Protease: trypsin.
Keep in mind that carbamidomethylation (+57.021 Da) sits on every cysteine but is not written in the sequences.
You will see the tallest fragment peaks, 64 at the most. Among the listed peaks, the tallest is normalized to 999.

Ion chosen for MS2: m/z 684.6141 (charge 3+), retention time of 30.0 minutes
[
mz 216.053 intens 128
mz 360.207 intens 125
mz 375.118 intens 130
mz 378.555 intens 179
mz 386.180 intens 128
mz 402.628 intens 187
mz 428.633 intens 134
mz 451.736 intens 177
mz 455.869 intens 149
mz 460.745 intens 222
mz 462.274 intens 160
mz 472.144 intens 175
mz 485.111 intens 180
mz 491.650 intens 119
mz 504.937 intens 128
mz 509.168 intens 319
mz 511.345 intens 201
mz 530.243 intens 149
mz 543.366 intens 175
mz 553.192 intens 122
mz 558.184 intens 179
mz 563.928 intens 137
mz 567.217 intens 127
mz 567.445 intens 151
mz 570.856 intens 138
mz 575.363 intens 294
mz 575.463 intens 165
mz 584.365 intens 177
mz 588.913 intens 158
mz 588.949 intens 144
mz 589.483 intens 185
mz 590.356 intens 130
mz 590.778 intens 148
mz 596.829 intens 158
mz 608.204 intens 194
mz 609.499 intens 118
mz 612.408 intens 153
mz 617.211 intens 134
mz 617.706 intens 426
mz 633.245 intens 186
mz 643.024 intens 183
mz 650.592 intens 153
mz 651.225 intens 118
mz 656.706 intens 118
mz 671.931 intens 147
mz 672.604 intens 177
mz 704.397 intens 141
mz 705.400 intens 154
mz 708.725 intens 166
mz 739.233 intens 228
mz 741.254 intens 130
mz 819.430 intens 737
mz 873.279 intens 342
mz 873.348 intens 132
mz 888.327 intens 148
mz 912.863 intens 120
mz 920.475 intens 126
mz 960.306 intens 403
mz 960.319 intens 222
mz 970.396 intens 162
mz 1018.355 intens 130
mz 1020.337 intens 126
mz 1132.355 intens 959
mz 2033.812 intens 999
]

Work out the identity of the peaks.
| m/z | ion |
|---|---|
| 1132.355 | b9 |
| 819.430 | y7 |
| 960.306 | b7 |
| 873.279 | b6 |
| 509.168 | b8(2+) |
| 575.363 | y5 |
| 739.233 | b12(2+) |
| 460.745 | y8(2+) |
| 608.204 | b10-H2O(2+) |
| 451.736 | y8-H2O(2+) |
| 472.144 | b7-NH3(2+) |
| 462.274 | y4 |
| 704.397 | y6 |
| 617.211 | b10(2+) |
| 428.633 | b6-NH3(2+) |
| 386.180 | b3 |
| 920.475 | y8 |

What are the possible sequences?
NDREY(ph)DSGDTDEIIAMK
Match probability: 0.99

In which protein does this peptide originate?
Nucleolar protein 8 (NOL8, Q76FK4), residues 372 to 388.